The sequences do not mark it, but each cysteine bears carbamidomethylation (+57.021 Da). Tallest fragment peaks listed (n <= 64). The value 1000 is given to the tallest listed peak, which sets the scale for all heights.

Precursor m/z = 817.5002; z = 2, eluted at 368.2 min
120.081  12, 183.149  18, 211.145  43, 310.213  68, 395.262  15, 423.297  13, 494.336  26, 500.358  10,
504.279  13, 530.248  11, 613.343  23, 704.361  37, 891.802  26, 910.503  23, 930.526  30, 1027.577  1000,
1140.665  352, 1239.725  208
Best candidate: ALPLVLPLIAEELSR
Match confidence: highly likely, 90%
Precursor error: +2.7 ppm
Explained intensity: 95%
Bond coverage: 6 of 14
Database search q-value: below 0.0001
Observed mass: 1632.986 Da
Order taken from the database: A1-L4, A10-E11, E12-R15
Ion assignments: int. LP-CO at 183.15, int. LP at 211.15, int. PLV at 310.21, b4+ at 395.26, int. LPLV at 423.30, b5+ at 494.34, y4+ at 504.28, y6+ at 704.36, y8+ at 930.53, y9+ at 1027.58, y10+ at 1140.67, y11+ at 1239.73

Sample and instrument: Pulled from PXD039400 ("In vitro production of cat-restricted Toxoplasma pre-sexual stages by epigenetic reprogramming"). Species in the dataset: Homo sapiens and Toxoplasma gondii RH. The protein sample was treated with trypsin for digestion. MS used: Q Exactive HF.